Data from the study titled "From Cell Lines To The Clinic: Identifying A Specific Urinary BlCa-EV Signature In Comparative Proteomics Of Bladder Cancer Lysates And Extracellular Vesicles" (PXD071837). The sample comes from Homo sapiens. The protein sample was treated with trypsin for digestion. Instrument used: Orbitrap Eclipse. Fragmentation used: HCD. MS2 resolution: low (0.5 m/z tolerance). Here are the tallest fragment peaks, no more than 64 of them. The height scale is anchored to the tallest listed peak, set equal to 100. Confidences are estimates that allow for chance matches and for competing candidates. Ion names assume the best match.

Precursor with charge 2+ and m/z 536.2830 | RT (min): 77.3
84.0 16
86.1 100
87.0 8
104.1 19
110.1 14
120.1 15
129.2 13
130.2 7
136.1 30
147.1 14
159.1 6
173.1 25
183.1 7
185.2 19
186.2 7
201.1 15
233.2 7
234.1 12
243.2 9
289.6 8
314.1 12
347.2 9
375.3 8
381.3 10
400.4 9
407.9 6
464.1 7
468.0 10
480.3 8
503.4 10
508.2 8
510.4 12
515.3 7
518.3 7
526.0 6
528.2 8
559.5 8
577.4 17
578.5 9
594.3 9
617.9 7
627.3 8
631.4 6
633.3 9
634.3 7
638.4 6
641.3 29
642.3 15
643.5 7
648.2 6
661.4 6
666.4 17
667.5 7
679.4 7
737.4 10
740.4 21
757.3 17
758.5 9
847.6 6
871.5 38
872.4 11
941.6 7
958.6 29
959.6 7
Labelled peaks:
- y1 +K, 147.1
- y2 +S, 234.1
- y3 +L, 347.2
- y4 +Y, 510.4
- y5 +M, 641.3
- y6 +V, 740.4
- y7 +M, 871.5
- y8 +S, 958.6
- b2 +LS, 201.1
- y1-H2O, 129.2
- y8-NH3, 941.6
- b2-H2O, 183.1
- b3-H2O, 314.1
- a2, 173.1
- imm M, 104.1
- imm Y, 136.1
- y5 M+1, 642.3
- y7 M+1, 872.4
- y8 M+1, 959.6
First choice: LSMVMYLSK
Certainty: 99%
Calculated mass: 1070.5504 Da
Bonds covered: 8 of 8
Protein: [F-actin]-monooxygenase MICAL2 (MICAL2, O94851)
Protein positions: 608-616
Species: Homo sapiens
Observed mass: 1070.551 Da
Residues whose order the peaks leave open: none